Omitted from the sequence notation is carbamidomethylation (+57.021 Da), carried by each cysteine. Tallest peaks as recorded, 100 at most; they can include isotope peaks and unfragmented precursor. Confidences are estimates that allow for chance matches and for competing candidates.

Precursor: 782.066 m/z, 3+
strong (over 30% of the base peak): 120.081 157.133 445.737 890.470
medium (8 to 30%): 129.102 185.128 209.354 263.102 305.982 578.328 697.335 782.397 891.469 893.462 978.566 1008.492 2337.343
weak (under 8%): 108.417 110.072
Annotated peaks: y5 578.328, y8 +PSQ 890.470, y8 2+ 445.737, b2 +AL 185.128, y1-H2O 129.102, a2 157.133, FD internal 263.102, Imm-F 120.081, y8 isotope 891.469
ID: ALFDYDKTKDSGLPSQGLNFK, possible

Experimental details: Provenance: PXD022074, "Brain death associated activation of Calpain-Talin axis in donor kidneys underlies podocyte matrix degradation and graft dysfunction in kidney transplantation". This sample is of Homo sapiens origin. Sample conditions: run type: fraction series; material: kidney cortex biopsy, pooled; fraction: gel slice 07. Peptides were generated by digestion with trypsin. Source instrument: Q Exactive HF.